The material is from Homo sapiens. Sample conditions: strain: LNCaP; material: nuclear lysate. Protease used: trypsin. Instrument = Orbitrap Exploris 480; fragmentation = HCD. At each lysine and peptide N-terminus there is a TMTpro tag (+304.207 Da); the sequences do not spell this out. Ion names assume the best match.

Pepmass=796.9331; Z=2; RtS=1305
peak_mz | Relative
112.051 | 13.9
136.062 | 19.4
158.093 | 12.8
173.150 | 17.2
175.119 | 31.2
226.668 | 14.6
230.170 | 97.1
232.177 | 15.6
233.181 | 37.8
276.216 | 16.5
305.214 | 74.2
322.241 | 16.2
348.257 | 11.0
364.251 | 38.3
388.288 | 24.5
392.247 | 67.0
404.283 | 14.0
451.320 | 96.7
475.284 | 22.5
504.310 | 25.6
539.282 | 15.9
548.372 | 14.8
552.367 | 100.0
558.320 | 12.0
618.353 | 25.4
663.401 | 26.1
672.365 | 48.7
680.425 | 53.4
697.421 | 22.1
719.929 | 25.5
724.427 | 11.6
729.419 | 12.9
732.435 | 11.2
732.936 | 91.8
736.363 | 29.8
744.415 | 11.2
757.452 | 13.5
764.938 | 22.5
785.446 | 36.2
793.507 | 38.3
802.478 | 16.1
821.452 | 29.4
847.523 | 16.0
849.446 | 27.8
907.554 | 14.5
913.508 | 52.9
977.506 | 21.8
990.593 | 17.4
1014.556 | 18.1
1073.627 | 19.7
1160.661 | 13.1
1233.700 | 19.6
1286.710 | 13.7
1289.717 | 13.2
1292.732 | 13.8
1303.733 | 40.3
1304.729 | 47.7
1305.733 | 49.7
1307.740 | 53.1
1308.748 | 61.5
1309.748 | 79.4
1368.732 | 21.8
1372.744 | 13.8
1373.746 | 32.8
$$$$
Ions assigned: y1 451.320; y2 552.367; y3 680.425; y4 793.507; y5 907.554; b1 392.247; b2 539.282; y3-NH3 663.401; y6-CH4SO 990.593; b2-CH4SO 475.284; b4-CH4SO 736.363; b5-CH4SO 849.446; b6-CH4SO 977.506; a1 364.251; prec-CH4SO^2 764.938; cleaved tag 305.214
Shortlist:
1. SM(ox)M(ox)NLQTK, 0.99
PTMs: oxidation on M2 and oxidation on M3
Chemical formula: C54[13C]14H119N13[15N]4O21S2
Precursor error: -2.7 ppm
Backbone bonds with an ion: 7 of 7
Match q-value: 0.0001